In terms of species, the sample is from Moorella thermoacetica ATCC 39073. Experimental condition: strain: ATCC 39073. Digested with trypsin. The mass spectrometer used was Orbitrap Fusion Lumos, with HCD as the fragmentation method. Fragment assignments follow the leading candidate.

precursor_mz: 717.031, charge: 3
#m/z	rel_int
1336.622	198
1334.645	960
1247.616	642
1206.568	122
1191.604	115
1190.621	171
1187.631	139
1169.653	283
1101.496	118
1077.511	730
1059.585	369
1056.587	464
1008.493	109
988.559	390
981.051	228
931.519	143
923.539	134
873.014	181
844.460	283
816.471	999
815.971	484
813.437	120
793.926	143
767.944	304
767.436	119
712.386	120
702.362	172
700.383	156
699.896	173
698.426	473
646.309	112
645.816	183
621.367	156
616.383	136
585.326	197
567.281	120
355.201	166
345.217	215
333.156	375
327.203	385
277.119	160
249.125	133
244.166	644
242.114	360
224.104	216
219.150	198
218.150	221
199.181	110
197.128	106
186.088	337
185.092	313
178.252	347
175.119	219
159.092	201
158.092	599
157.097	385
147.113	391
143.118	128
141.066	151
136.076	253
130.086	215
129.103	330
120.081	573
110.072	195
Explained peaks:
- 110.072: imm. H
- 120.081: imm. F
- 129.103: y1-H2O
- 130.086: y1-NH3
- 136.076: imm. Y
- 147.113: y1
- 158.092: a2
- 186.088: b2
- 244.166: y2
- 327.203: y3-H2O
- 333.156: b3
- 345.217: y3
- 585.326: y11(2+)
- 621.367: y5
- 699.896: y13(2+)
- 793.926: y15(2+)
- 844.460: y16(2+)
- 1056.587: y10
- 1169.653: y11
Call: NAFETGMTQLGGHAIYLTPK
P(correct): 0.99
Mods: none
Formula: C96H149N25O29S
Calculated mass: 2148.0674 Da
Cleavages seen: 11 of 19
Order not shown by the fragments: N1-A2, G6-M7, T8-Q9, G11-I15, Y16-L17